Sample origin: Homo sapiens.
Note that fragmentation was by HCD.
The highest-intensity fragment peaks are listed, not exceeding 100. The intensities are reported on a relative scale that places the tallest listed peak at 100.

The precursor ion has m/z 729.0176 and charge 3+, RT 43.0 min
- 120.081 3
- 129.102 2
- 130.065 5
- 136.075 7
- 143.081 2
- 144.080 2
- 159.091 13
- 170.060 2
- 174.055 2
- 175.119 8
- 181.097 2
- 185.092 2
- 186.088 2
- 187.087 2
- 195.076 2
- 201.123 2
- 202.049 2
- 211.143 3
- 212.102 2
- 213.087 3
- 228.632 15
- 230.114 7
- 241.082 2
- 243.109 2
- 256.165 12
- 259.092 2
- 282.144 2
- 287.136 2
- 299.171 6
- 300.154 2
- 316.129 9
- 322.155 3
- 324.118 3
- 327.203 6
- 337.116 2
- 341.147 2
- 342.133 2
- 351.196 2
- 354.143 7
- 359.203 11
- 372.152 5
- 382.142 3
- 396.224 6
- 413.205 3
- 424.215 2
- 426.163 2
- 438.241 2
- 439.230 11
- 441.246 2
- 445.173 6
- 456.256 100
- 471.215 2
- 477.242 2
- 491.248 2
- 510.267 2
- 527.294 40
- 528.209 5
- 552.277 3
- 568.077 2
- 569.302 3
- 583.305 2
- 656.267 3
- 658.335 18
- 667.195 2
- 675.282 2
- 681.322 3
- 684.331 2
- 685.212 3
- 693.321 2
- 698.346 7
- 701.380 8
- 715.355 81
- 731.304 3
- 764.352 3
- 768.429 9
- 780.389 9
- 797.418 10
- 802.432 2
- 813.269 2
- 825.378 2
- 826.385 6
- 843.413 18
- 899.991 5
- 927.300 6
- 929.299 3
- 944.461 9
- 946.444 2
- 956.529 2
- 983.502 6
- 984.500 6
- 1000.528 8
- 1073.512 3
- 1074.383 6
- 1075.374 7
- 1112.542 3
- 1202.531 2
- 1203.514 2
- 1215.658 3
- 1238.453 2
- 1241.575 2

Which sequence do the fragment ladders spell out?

At charge 3+, a precursor m/z of 729.0176 gives a neutral mass of 2184.031 Da.

y ladder as read from the C-terminus, with water plus a proton (19.018) as the base:
y1 175.119: +156.101 = R
y3 359.203: +184.084 = a gap that may be P + S (this step gives no order)
y4 456.256: +97.053 = P
y5 527.294: +71.038 = A
y6 658.335: +131.041 = M
y7 715.355: +57.020 = G
y8 843.413: +128.058 = Q
y9 944.461: +101.048 = T
y10 1073.512: +129.051 = E
From the final y ion to the whole peptide (MH+): 1111.53 = a gap of unknown composition

b series, N-terminal residue first, counted from a proton (1.007):
b2 143.081: +142.074 = a gap consistent with A + A
b3 256.165: +113.084 = L/I
b4 327.203: +71.038 = A
b5 441.246: +114.043 = N
b6 569.302: +128.056 = Q
b7 698.346: +129.044 = E
b8 797.418: +99.072 = V
b9 983.502: +186.084 = W
b10 1112.542: +129.040 = E
b11 1241.575: +129.033 = E

Result: <142.074>LANQEVWEETQGMAP<184.084>R, incomplete where a mass is shown. L = Leu or Ile.

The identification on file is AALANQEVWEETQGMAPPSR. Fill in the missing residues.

- AA: calculated 142.074, observed 142.074
- PS: calculated 184.085, observed 184.084
The peptide's calculated mass is 2184.027 Da.

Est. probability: 0.99
Peak identities: 143.081 [b2] | 159.091 [immonium W] | 175.119 [y1] | 185.092 [internal PS] | 186.088 [internal AN] | 212.102 [internal TQ-H2O] | 228.632 [y4++] | 230.114 [internal TQ] | 241.082 [internal EE-H2O] | 243.109 [internal NQ] | 256.165 [b3] | 259.092 [internal EE] | 282.144 [internal PPS] | 287.136 [internal TQG] | 299.171 [internal LAN] | 316.129 [internal WE] | 327.203 [b4] | 354.143 [internal NQE-H2O] | 359.203 [y3] | 372.152 [internal NQE] | 413.205 [y8-H2O++] | 424.215 [b5-NH3] | 438.241 [y4-H2O] | 439.230 [y4-NH3] | 441.246 [b5] | 445.173 [internal WEE] | 456.256 [y4] | 510.267 [y5-NH3] | 527.294 [y5] | 552.277 [b6-NH3] | 569.302 [b6] | 658.335 [y6] | 681.322 [b7-NH3] | 698.346 [b7] | 715.355 [y7] | 780.389 [b8-NH3] | 797.418 [b8] | 826.385 [y8-NH3] | 843.413 [y8] | 944.461 [y9] | 983.502 [b9] | 984.500 [b9 13C] | 1073.512 [y10] | 1112.542 [b10] | 1241.575 [b11]